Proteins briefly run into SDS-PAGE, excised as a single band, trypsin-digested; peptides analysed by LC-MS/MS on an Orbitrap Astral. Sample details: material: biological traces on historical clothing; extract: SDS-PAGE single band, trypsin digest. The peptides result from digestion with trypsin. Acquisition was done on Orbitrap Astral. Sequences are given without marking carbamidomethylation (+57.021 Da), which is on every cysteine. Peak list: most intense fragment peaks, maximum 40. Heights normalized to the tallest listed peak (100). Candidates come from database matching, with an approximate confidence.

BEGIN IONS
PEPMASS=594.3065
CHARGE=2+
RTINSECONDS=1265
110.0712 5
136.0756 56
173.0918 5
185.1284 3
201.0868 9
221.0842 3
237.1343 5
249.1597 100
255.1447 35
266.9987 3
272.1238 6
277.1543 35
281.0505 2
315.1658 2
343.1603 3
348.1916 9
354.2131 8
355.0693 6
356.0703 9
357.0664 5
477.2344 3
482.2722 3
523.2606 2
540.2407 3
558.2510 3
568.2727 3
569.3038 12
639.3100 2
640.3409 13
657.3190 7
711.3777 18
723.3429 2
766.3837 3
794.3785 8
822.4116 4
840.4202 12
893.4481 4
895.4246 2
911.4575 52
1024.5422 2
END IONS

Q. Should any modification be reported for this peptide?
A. Modified: yes (deamidation on Q4).

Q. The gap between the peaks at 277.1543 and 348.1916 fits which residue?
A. The gap is 71.0373, which matches alanine (A), residue mass 71.0371.

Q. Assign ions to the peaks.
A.
| m/z | ion |
|---|---|
| 255.14 | y_2 +HV |
| 354.21 | y_3 +V |
| 482.27 | y_4 +Q |
| 569.30 | y_5 +S |
| 640.34 | y_6 +A |
| 711.38 | y_7 +A |
| 840.42 | y_8 +Q(+0.98) |
| 911.46 | y_9 +A |
| 1024.54 | y_10 +I |
| 277.15 | b_2 +YI |
| 348.19 | b_3 +A |
| 477.23 | b_4 +Q(+0.98) |
| 237.13 | y_2-H2O |
| 822.41 | y_8-H2O |
| 893.45 | y_9-H2O |
| 249.16 | a_2 |
| 173.09 | int(AQ(+0.98)-CO) |
| 185.13 | int(IA) |
| 201.09 | int(AQ(+0.98)) |
| 272.12 | int(AQ(+0.98)A) |
| 315.17 | int(SQV) |
| 343.16 | int(AQ(+0.98)AA) |
| 110.07 | H immonium |
| 136.08 | Y immonium |

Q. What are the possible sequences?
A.
  YIAQ(+0.98)AASQVHV	99%

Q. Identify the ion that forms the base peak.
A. m/z 249.1597 is due to a_2, that is, the first 2 residues (YI), charge 1+, minus CO.

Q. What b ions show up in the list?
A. b2, b3 and b4.

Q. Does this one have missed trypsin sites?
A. Missed sites: 0.